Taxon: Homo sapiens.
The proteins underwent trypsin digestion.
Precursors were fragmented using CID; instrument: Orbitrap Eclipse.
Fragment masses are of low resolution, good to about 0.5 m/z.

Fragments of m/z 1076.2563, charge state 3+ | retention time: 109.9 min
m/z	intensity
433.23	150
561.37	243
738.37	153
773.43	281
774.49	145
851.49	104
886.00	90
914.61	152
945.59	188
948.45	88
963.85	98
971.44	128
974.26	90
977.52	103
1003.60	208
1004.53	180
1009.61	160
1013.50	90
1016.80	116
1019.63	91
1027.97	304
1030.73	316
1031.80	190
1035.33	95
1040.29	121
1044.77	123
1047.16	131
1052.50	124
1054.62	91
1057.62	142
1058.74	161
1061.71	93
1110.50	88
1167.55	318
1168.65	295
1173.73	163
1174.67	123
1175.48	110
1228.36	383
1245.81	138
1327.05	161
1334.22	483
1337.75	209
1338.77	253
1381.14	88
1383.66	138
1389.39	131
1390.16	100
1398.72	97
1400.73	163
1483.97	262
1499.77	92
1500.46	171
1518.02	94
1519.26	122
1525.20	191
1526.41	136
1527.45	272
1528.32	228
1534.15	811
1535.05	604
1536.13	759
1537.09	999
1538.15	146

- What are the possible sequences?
  [+304.2071]-QQPDTEAVLNGK[+304.2071]GLGTGTLYIAESR (high)

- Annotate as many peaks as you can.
  433.23 -> b1, 561.37 -> b2, 738.37 -> y6, 773.43 -> b4, 774.49 -> b4 13C, 851.49 -> y7, 886.00 -> y14 2+, 945.59 -> b12 2+, 974.26 -> b13 2+, 1003.60 -> b6, 1009.61 -> y9, 1027.97 -> y17 2+, 1030.73 -> b14 2+, 1110.50 -> y10, 1167.55 -> y11, 1168.65 -> y11 13C, 1173.73 -> b8, 1174.67 -> b8 13C, 1327.05 -> b20 2+, 1337.75 -> y13, 1383.66 -> b10-NH3 or b21 2+, 1400.73 -> b10, 1518.02 -> b24-H2O 2+

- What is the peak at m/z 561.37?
  The ion b2 accounts for m/z 561.37: the first 2 residues (QQ), charge 1+.